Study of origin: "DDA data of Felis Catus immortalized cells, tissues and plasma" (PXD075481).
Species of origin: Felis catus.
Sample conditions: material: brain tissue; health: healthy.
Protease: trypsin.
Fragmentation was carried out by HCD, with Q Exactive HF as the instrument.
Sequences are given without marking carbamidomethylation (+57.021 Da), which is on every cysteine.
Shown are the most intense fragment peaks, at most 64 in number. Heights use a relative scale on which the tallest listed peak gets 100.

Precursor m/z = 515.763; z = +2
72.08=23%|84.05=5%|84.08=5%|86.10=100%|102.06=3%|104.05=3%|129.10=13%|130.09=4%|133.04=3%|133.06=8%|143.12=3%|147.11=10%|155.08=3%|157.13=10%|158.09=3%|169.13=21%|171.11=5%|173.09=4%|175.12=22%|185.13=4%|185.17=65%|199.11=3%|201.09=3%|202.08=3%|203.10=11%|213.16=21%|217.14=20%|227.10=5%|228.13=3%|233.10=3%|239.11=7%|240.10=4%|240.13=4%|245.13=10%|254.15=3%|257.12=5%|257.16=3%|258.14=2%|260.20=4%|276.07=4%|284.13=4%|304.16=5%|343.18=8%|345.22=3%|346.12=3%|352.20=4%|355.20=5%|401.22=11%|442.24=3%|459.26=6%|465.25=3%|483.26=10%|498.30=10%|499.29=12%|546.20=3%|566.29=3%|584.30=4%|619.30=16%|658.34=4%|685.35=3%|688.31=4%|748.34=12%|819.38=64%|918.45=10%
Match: LMTPEKQPS (prob. 60%) / other (prob. 40%)
Observed mass: 1029.511 Da
Labelled peaks:
y2	203.10
y6	685.35
y6++	343.18
b2	245.13
a2	217.14
PEK internal	355.20
PEKQ internal	483.26
immonium E-H2O	84.05
immonium K-NH3	84.08
immonium L/I	86.10
immonium E	102.06
immonium M	104.05